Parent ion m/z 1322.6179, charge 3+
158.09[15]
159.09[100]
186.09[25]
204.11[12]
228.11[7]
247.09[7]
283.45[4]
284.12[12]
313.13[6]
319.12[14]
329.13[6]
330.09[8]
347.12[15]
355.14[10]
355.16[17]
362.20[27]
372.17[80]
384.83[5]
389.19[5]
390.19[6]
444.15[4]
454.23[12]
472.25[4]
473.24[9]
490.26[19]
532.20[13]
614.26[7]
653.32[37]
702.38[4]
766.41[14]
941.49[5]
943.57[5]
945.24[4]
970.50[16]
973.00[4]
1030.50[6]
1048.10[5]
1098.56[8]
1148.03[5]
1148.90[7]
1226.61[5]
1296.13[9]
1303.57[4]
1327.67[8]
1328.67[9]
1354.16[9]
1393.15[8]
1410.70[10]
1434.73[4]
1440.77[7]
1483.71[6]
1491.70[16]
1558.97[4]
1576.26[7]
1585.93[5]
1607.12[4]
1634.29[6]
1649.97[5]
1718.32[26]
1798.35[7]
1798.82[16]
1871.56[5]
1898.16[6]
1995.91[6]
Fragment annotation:
158.09: a2
159.09: W immonium
186.09: b2
284.12: PAD internal
319.12: WC[Carbamidomethyl]-28 internal
329.13: C[Carbamidomethyl]PA internal
347.12: WC[Carbamidomethyl] internal
355.14: b3-17
355.16: PADA internal
362.20: y4
372.17: b3
444.15: C[Carbamidomethyl]PAD internal
454.23: PADAV internal
472.25: y5-18
473.24: y5-17
490.26: y5
532.20: b4
653.32: y6
766.41: y7
970.50: y9
1098.56: y10
1226.61: y11
1327.67: y12
1328.67: y12 isotope
1576.26: y27^2
What it could be: {"NAWC[Carbamidomethyl]PADAVYLDSEEERQEYVLTQQGFIYQGSAK": "good, 90%"}
PTMs: carbamidomethylation on C4
Intensity explained: 64%
Protein: Protein-glutamine gamma-glutamyltransferase 2 (TGM2, P21980)
Residues whose order the peaks leave open: N1-A2, P5-D7, A8-L22, G26-F27, G31-K34

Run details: Species of origin: Homo sapiens. Fragment ions were generated by HCD.